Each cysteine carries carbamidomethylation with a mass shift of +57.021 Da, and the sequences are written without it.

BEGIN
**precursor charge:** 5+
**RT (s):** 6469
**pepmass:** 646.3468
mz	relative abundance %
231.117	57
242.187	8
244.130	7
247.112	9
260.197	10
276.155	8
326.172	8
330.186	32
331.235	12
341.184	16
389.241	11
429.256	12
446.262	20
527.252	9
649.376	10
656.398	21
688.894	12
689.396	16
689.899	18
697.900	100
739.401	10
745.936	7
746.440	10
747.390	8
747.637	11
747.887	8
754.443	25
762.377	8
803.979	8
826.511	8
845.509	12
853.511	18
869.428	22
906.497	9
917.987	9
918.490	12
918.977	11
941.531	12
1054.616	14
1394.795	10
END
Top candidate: KLPLDEFVTHNVPLKEINEAFHLMHAGK
How sure: low, 60%
Precursor neutral mass: 3226.698 Da
Peak identities:
b2+: 242.19
y16++: 917.99
y16++ isotope: 918.49
Apparently also in the isolation window: MVVVLPDKIDGLPAVLEK [z=3] - b2+ 231.12, y2+ 276.16, b3+ 330.19, y3+ 389.24, b4+ 429.26, y6+ 656.40, y9+ 941.53, y10+ 1054.62, y13+ 1394.80

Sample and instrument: Sample organism: Bombyx mori. Recorded for this sample: material: whole animal; time: pupa, day 3 post-pupation; stage: pupa. The digestion used trypsin. The instrument was Orbitrap Exploris 480, and the fragmentation method was HCD.